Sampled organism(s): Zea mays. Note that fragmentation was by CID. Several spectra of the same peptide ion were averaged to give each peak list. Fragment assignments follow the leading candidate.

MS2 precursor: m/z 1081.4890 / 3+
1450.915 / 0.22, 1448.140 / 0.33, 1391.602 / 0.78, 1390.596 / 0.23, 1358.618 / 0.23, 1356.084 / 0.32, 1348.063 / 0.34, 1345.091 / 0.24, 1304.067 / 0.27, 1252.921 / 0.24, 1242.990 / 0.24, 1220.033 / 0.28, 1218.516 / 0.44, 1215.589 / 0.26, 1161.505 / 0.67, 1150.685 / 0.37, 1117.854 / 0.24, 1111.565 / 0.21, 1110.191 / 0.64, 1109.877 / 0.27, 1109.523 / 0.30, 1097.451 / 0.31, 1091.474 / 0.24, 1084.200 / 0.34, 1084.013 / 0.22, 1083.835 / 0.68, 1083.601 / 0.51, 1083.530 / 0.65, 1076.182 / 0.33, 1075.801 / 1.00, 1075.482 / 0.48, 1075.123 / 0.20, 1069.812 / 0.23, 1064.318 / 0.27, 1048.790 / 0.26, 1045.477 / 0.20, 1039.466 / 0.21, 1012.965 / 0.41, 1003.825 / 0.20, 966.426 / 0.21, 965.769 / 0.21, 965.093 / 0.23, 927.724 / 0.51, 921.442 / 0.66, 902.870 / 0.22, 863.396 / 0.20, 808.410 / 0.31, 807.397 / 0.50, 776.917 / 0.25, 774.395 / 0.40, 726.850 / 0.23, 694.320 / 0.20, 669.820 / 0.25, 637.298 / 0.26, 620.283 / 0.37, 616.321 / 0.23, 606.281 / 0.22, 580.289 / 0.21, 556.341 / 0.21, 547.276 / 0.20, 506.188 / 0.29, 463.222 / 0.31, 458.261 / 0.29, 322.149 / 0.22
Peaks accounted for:
a2: 322.149
b3: 463.222
y5: 547.276
b5: 637.298
y11++: 669.820
b6: 694.320
b7: 807.397
b7 13C: 808.410
b8: 921.442
y25+++: 965.093
p-H2O+++: 1075.482
p-NH3+++: 1075.801
y19++: 1161.505
y20++: 1218.516
y24++: 1390.596
Ranked matches:
1. WYISSGLNPTFDTFDC(+57.02)QLHEFHVEGDK (very likely)
Elemental formula: C147H204N36O46S; Calculated mass: 3241.4451 Da; Intensity explained: 28%